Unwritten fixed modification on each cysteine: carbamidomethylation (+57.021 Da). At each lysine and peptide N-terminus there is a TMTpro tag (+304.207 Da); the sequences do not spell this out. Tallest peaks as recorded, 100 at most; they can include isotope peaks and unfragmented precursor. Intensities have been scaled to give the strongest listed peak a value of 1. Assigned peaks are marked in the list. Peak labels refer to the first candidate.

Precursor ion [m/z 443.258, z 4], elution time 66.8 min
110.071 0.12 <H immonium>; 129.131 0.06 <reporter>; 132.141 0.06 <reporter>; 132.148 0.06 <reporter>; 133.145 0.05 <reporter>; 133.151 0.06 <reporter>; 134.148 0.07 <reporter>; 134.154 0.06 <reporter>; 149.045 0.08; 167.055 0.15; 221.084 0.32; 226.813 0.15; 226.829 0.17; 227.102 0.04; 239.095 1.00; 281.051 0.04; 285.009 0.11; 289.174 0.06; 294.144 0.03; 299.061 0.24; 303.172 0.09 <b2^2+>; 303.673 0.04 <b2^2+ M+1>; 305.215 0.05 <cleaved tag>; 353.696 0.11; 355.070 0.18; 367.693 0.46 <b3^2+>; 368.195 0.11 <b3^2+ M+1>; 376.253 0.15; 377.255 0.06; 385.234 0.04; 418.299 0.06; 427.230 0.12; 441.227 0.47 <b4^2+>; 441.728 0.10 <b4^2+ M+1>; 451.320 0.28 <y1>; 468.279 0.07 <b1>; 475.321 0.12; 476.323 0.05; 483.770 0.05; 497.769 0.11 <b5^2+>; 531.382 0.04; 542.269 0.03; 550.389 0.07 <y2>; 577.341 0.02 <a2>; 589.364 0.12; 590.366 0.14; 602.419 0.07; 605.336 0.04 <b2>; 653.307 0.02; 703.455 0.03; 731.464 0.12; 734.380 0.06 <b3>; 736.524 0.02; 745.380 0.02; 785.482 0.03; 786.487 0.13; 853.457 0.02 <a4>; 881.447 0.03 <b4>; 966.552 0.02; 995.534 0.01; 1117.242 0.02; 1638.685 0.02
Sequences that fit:
  YHEFLPEVK [99%]
PTMs: only the fixed ones; Share of listed intensity explained: 38%; Cleavages seen: 7 of 8; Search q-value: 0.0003; Taxon: Bdellovibrio bacteriovorus; Order taken from the database: P6-E7

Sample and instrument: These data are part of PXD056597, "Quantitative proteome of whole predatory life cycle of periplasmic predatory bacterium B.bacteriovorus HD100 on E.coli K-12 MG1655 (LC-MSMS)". Sample source (organism): Bdellovibrio bacteriovorus HD100. Proteins were cut into peptides with trypsin. The experiment used Orbitrap Fusion Lumos as its mass spectrometer.